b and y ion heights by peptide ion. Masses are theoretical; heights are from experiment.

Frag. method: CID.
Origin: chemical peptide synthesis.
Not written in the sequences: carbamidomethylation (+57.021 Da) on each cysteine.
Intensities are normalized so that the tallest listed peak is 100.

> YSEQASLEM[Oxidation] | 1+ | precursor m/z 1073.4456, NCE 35
380.145 7 b3+
408.180 6 y3+
495.212 24 y4+
508.204 11 b4+
566.249 22 y5+
579.241 22 b5+
666.273 15 b6+
694.308 20 y6+
779.357 71 b7+
823.350 13 y7+
908.400 100 b8+
910.382 1 y8+

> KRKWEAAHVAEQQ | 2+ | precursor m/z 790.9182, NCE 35
275.135 3 y2+
285.203 2 b2+
413.298 2 b3+
475.215 6 y4+
504.280 3 b8++
553.815 12 b9++
574.283 5 y5+
589.333 10 b10++
599.378 3 b4+
653.854 27 b11++
711.342 21 y6+
717.884 100 b12++
726.871 31 y12++
728.420 15 b5+
782.379 33 y7+
799.457 5 b6+
853.416 11 y8+
870.494 24 b7+
982.459 4 y9+
1007.553 19 b8+
1106.622 37 b9+
1168.538 3 y10+
1177.659 15 b10+
1296.633 4 y11+
1306.702 14 b11+

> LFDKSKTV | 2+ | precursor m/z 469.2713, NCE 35
219.134 17 y2+
261.160 22 b2+
339.195 11 y6++
347.229 2 y3+
360.208 3 b6++
376.187 14 b3+
410.732 67 b7++
412.729 43 y7++
434.261 13 y4+
504.282 9 b4+
562.356 20 y5+
591.314 7 b5+
677.383 100 y6+
719.409 56 b6+
820.456 6 b7+
824.451 16 y7+

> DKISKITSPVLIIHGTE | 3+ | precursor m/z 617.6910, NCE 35
244.129 12 b2+
249.108 5 y2+
278.640 1 y5++
286.674 2 b5++
306.130 4 y3+
335.182 2 y6++
343.216 3 b6++
357.213 16 b3+
391.724 9 y7++
393.740 5 b7++
437.256 6 b8++
441.258 8 y8++
443.188 18 y4+
444.245 13 b4+
485.782 18 b9++
489.785 30 y9++
533.301 24 y10++
535.316 69 b10++
556.273 37 y5+
572.340 15 b5+
583.824 16 y11++
591.858 36 b11++
640.366 7 y12++
648.400 22 b12++
669.357 49 y6+
685.424 13 b6+
704.942 15 b13++
747.930 30 y14++
773.472 30 b14++
782.441 70 y7+
786.472 16 b7+
801.983 8 b15++
804.472 100 y15++
852.506 57 b16++
868.519 2 y16++
873.504 29 b8+
881.509 15 y8+
970.557 2 b9+
978.562 25 y9+
1065.594 10 y10+
1069.625 8 b10+
1166.642 7 y11+
1182.709 1 b11+
1279.726 2 y12+

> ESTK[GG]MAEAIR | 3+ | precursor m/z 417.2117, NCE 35
175.119 13 y1+
244.645 6 y4++
280.637 25 b4++
288.203 69 y2+
318.130 3 b3+
346.158 28 b5++
359.240 52 y3+
381.676 7 b6++
446.197 5 b7++
466.753 4 y7++
481.716 17 b8++
488.283 100 y4+
517.277 8 y8++
538.258 2 b9++
559.320 42 y5+
560.267 16 b4+
690.360 6 y6+
691.308 5 b5+
762.345 1 b6+